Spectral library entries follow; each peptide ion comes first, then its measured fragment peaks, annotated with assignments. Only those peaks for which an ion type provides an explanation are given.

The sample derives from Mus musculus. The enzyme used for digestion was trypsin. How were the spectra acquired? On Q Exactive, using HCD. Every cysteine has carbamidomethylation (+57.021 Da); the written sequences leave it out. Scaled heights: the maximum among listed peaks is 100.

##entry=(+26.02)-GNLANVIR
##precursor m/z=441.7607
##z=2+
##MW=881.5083
| Product m/z | Relative intensity | ion |
| ---: | ---: | ---: |
| 72.081 | 67 | immonium V |
| 84.045 | 10 | b_1 |
| 86.097 | 78 | immonium L/I |
| 170.092 | 23 | a_2 |
| 175.118 | 36 | y_1 |
| 185.164 | 9 | internal VI-CO |
| 198.086 | 100 | b_2 |
| 213.159 | 11 | internal VI |
| 271.175 | 9 | y_2-NH3 |
| 288.202 | 10 | y_2 |
| 294.145 | 7 | b_3-NH3 |
| 311.170 | 14 | b_3 |
| 387.270 | 7 | y_3 |
| 484.287 | 9 | y_4-NH3 |
| 501.313 | 49 | y_4 |
| 572.349 | 52 | y_5 |
| 685.434 | 23 | y_6 |
$$$$
Assignment confidence: 85%